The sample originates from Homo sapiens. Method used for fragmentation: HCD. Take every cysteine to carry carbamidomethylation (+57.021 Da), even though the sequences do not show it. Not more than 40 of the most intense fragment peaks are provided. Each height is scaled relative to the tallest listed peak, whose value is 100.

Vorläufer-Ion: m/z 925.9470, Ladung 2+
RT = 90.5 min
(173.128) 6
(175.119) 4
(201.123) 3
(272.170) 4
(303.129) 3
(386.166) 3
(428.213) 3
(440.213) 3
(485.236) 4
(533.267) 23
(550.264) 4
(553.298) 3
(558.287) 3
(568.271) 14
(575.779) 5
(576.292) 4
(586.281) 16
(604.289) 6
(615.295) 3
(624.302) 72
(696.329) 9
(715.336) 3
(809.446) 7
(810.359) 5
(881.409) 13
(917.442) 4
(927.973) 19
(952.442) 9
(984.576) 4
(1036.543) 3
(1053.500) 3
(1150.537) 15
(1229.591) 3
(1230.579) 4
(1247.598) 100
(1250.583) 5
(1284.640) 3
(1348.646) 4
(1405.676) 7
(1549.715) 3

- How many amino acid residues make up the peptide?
  Residue count: 19.

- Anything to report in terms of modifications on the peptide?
  No.

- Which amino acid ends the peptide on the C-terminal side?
  R, that is, arginine.

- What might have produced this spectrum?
  SLTGSGTPPTAANYPSSSR - firm

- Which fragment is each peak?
  173.13 a2, 175.12 y1, 201.12 b2, 303.13 internal-TGSG, 428.21 b5-H2O, 485.24 b6-H2O, 533.27 y5, 575.78 y11^2, 586.28 b7-H2O, 604.29 b7, 615.30 y12-H2O^2, 624.30 y12^2, 696.33 y6, 810.36 y7, 881.41 y8, 917.44 prec-NH3^2, 952.44 y9, 1053.50 y10, 1150.54 y11, 1229.59 y12-H2O, 1230.58 y12-NH3, 1247.60 y12, 1348.65 y13, 1405.68 y14, 1549.72 y16

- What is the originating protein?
  Serine/arginine repetitive matrix protein 2 (SRRM2, Q9UQ35), residues 2310 to 2328.